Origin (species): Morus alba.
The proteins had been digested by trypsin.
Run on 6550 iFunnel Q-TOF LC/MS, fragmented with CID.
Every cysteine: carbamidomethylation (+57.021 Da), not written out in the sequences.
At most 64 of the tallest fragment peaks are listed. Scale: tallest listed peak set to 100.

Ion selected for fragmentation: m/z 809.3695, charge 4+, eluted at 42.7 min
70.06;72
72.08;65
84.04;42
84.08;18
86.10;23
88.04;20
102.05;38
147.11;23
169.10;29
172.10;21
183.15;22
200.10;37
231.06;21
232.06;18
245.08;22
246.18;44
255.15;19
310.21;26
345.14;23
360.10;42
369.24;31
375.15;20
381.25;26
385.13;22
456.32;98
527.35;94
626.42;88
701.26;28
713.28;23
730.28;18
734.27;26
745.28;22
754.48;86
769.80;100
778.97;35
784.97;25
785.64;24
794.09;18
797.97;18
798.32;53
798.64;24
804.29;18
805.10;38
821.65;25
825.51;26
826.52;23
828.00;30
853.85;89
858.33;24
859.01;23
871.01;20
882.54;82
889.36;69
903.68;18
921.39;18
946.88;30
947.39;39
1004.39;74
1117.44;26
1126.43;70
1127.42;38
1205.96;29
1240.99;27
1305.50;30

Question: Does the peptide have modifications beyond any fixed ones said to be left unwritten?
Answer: Yes. Reportable: acetylation on the N-terminus.

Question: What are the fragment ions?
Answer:
- 147.11: y1 +K
- 246.18: y2 +V
- 456.32: y4 +PI
- 527.35: y5 +A
- 626.42: y6 +V
- 754.48: y7 +Q
- 825.51: y8 +A
- 882.54: y9 +G
- 734.27: b12++
- 769.80: b13++ +A
- 853.85: b15++ +PA
- 889.36: b16++ +A
- 946.88: b17++ +D
- 1004.39: b18++ +D
- 1126.43: b20++ +ED
- 784.97: b21+++ +T
- 1240.99: b23++ +GA
- 369.24: y7-NH3++
- 947.39: b8-H2O
- 1117.44: b20-H2O++
- 102.05: a1
- 805.10: parent-NH3++++
- 200.10: AQ internal
- 231.06: DD internal
- 245.08: ED internal
- 310.21: PIV internal
- 360.10: DDE internal
- 381.25: VAPI internal
- 70.06: P immonium
- 72.08: V immonium
- 84.04: E-H2O immonium
- 84.08: K-NH3 immonium
- 86.10: L/I immonium

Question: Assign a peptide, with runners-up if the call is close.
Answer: {"(ac)-SSNDPEHREEEDAPAADDEDTGAQVAPIVK": "90%"}

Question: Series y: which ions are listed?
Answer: y1, y2, y4, y5, y6, y7, y8 and y9.

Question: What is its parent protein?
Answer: Ran-binding protein 1-b-like protein (L484_007590, W9RUR3, Morus notabilis), residues 2 to 31.

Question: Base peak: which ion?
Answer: At m/z 769.80: b13++, corresponding to the first 13 residues (SSNDPEHREEEDA), charge 2+.